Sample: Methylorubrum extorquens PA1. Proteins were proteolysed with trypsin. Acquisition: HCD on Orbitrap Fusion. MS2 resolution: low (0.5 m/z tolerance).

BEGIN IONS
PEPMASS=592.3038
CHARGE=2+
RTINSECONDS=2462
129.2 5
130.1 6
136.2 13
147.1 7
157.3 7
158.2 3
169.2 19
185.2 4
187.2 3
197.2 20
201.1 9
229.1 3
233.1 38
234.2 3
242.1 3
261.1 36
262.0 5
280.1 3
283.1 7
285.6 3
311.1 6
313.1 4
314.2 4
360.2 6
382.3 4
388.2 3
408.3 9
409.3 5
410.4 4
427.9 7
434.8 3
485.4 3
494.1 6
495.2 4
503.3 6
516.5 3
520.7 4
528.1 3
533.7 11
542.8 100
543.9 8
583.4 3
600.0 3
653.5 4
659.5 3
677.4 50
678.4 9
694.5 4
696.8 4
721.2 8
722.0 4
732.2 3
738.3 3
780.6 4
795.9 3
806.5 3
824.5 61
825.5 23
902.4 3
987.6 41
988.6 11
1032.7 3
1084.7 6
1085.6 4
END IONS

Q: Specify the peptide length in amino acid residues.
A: Peptide length = 11 residues.

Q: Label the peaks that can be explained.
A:
129.2  y1-H2O
130.1  y1-NH3
136.2  immonium Y
147.1  y1
169.2  a2
197.2  b2
360.2  b3
503.3  y5
542.8  y10++
583.4  precursor-H2O++
659.5  y7-H2O
677.4  y7
678.4  y7 isotope
738.3  b7
806.5  y8-H2O
824.5  y8
825.5  y8 isotope
987.6  y9
988.6  y9 isotope
1084.7  y10
1085.6  y10 isotope

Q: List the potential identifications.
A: VPYFSSGPTTK
ID confidence: near certain

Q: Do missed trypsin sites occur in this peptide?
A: Missed cleavages: none.

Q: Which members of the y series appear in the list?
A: y1, y5, y7, y8, y9 and y10.

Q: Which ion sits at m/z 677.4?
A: You are looking at y7 at m/z 677.4, which corresponds to the last 7 residues (SSGPTTK), charge 1+.